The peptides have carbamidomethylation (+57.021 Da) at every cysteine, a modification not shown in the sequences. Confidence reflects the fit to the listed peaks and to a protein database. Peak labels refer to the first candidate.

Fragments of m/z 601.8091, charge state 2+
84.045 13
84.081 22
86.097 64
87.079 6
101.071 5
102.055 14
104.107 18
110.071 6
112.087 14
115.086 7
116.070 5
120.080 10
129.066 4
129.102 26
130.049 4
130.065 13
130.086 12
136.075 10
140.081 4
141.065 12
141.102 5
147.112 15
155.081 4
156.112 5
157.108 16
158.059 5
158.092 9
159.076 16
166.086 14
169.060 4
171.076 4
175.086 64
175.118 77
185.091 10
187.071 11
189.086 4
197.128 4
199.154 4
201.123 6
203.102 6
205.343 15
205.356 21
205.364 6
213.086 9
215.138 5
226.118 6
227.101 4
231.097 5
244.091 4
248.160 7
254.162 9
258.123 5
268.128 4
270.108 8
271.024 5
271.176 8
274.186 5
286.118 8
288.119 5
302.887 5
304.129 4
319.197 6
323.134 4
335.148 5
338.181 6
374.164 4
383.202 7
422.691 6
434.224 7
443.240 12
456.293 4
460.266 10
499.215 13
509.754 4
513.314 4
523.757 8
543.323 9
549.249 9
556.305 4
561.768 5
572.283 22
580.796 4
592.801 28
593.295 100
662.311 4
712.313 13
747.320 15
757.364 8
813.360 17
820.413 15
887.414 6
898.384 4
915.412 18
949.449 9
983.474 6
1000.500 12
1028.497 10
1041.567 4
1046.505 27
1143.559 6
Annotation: {"y1": 175.12, "y4": 456.29, "y5": 513.31, "y7": 820.41, "y8": 949.45, "y9": 1046.51, "y9 2+": 523.76, "b2": 254.16, "b3": 383.20, "b6": 747.32, "b6 2+": 374.16, "b7 2+": 422.69, "b8": 915.41, "b9": 1028.50, "y1-H2O": 157.11, "y1-NH3": 158.09, "y2-NH3": 271.18, "b8-NH3": 898.38, "a8": 887.41, "a9": 1000.50, "prec-H2O 2+": 592.80, "prec-NH3 2+": 593.30, "int. GPA": 226.12, "imm E-H2O": 84.05, "imm L/I": 86.10, "imm E": 102.06, "imm R-NH3": 112.09, "imm F": 120.08}
Proposed sequence: RPECFGPALR
Certainty: almost certain, 99%
Calculated mass: 1201.6026 Da
Precursor error: +0.9 ppm
Intensity explained: 45%
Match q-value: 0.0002

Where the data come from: Species sampled: Mus musculus. Sample details: genotype: wild type; treatment: anti-MCCA antibody pull-down. Peptides were produced with trypsin as the protease. Setup: Q Exactive, HCD.